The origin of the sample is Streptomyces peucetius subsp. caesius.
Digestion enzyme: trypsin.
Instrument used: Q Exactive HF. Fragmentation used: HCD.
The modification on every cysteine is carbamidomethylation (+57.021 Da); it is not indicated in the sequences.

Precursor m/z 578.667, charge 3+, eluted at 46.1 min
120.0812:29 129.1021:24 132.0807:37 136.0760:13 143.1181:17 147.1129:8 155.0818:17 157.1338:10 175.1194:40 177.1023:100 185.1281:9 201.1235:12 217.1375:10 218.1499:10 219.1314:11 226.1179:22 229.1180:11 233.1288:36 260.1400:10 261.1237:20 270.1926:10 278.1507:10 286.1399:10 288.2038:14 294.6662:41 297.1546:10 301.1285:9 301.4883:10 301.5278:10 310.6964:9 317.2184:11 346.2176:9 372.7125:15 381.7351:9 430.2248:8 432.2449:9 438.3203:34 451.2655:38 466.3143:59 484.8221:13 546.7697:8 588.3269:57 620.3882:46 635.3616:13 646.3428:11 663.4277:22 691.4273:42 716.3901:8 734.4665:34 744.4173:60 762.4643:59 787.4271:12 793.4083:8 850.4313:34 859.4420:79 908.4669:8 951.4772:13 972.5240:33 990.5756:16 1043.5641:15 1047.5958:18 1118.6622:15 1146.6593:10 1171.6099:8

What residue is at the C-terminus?
Residue: arginine (R).

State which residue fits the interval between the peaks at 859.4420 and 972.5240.
Gap of 113.0820 observed, consistent with residue mass 113.0841 for leucine or isoleucine (L/I).

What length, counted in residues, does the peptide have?
It contains 16 residues.

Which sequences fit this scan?
1. RLPVPGAALDGVHYLR: secure, 99%

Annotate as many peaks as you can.
immonium Y at 136.08, int(PG) at 155.08, int(AL-CO) at 157.13, y1 at 175.12, int(AL) at 185.13, int(LD-CO) at 201.12, int(PGA) at 226.12, int(LD) at 229.12, b2 at 270.19, int(LDG) at 286.14, y2 at 288.20, y4++ at 294.67, int(PGAA) at 297.15, int(HY) at 301.13, b6++ at 310.70, b7++ at 346.22, y6++ at 372.71, b8++ at 381.74, y7++ at 430.22, a4 at 438.32, y3 at 451.27, b4 at 466.31, y4 at 588.33, b6 at 620.39, a7 at 663.43, b7 at 691.43, a8 at 734.47, y6 at 744.42, b8 at 762.46, y7 at 859.44, y8 at 972.52, b10 at 990.58, y9 at 1043.56, b11 at 1047.60, a12 at 1118.66, b12 at 1146.66

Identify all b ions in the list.
b2, b4, b6, b7, b8, b10, b11 and b12.

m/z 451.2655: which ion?
Ion: y3. m/z: 451.2655. Corresponds to the last 3 residues (YLR), charge 1+.